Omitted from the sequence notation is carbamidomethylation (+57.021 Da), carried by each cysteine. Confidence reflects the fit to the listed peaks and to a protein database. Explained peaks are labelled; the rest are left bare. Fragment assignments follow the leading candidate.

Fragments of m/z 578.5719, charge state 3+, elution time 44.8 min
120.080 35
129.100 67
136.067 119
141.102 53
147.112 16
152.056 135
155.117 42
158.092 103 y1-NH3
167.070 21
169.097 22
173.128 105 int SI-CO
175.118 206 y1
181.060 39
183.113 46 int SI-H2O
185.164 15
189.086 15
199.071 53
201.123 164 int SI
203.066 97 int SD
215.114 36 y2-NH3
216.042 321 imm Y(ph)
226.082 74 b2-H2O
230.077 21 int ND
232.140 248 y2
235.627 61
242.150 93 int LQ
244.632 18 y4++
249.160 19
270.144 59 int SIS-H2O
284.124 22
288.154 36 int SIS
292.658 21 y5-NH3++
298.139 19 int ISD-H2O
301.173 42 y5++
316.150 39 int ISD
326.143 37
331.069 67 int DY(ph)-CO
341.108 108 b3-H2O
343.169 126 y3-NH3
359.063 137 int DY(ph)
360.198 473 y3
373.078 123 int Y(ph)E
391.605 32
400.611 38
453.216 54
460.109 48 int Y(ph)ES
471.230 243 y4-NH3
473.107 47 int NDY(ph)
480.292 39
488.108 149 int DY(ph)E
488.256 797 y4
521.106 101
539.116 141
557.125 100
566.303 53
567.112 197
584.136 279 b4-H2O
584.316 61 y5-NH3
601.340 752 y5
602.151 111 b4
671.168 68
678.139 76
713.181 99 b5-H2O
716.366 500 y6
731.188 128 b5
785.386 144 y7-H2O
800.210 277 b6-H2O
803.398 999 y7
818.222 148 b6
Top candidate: ENDY(ph)ESISDLQQGR 99%
Molecular formula: C67H105N20O32P; Theoretical neutral mass: 1732.6941 Da; Precursor error: -0.2 ppm; Explained intensity: 82%; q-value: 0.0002; Protein match: Phosphoprotein associated with glycosphingolipid-enriched microdomains 1 (PAG1, Q9NWQ8); Order not fixed by the main ion series: E1-Y4

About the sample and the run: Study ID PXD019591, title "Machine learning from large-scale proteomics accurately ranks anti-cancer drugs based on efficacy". Sample origin: Homo sapiens. The sample: material: cancer cell line. Protease for the digest: trypsin. Spectra from Q Exactive Plus.